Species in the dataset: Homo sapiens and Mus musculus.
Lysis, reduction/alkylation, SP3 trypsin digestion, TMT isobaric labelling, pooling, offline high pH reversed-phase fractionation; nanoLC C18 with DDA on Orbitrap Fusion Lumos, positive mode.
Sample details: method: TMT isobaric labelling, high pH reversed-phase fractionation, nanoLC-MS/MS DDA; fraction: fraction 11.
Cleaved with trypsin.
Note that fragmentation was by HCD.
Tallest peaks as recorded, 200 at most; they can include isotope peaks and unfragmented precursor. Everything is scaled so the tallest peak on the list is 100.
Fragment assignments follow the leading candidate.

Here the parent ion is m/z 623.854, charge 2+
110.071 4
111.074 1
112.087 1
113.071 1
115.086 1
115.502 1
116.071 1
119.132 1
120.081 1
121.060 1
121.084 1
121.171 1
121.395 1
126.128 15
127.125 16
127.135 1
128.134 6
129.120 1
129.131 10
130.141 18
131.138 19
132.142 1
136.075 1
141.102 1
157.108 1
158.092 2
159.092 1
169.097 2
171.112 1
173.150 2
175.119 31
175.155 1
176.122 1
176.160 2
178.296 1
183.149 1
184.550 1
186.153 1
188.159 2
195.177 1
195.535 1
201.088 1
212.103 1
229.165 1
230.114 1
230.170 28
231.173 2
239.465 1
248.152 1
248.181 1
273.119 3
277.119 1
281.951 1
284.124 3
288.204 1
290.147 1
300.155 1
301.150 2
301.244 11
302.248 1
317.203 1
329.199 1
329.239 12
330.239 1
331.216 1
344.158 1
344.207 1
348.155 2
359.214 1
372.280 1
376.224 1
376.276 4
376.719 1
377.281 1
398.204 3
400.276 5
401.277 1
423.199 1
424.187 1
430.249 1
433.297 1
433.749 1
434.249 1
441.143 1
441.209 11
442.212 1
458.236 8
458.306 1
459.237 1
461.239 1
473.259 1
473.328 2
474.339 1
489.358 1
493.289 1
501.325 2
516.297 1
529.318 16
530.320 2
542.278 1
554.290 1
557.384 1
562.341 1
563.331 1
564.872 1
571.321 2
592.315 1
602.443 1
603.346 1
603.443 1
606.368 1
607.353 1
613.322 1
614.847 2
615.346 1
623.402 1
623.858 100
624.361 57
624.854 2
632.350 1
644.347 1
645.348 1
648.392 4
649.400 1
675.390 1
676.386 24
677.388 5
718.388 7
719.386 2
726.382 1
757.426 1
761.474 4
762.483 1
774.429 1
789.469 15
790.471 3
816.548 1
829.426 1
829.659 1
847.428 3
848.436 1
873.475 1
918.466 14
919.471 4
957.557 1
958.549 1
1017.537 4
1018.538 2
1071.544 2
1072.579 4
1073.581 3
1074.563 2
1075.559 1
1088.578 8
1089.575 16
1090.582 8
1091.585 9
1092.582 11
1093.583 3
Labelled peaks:
y1	175.119
y2	290.147
y4	458.236
y5	571.321
y6	718.388
y7	847.428
y8	918.466
b1	329.239
b2	400.276
b3	529.318
b4	676.386
b5	789.469
b7	957.557
b8	1072.579
y1-H2O	157.108
y1-NH3	158.092
y2-NH3	273.119
y3-NH3	344.158
y4-NH3	441.209
y5-NH3	554.290
y7-H2O	829.426
a1	301.244
a2	372.280
a3	501.325
a4	648.392
a5	761.474
precursor-H2O^2	614.847
precursor^2	623.858
internal-PA-CO	141.102
internal-PA	169.097
internal-AE	201.088
internal-EF	277.119
internal-PAD	284.124
internal-AEF	348.155
internal-AEFI	461.239
immonium R-NH3	112.087
immonium F	120.081
tag ion	230.170
reporter	126.128
reporter	127.125
reporter	127.135
reporter	128.134
reporter	129.131
reporter	130.141
reporter	131.138
immonium F 13C	121.084
reporter 13C	132.142
y1 13C	176.122
tag ion 13C	231.173
a1 13C	302.248
b1 13C	330.239
b2 13C	401.277
y4-NH3 13C	442.212
y4 13C	459.237
b3 13C	530.320
precursor-H2O^2 13C	615.346
precursor^2 13C	624.361
a4 13C	649.400
b4 13C	677.388
y6 13C	719.386
a5 13C	762.483
b5 13C	790.471
y7 13C	848.436
y8 13C	919.471
b8 13C	1073.581
Peptide: [+229.1629]-VAEFIPADR
Confidence: 99%
Modified residues: a TMT 6/10/11-plex tag on the N-terminus
Theoretical neutral mass: 1245.6920 Da
Bond coverage: 7 of 8
Precursor neutral mass: 1245.693 Da
Specificity: one end was not made by the enzyme
Order taken from the database: P6-A7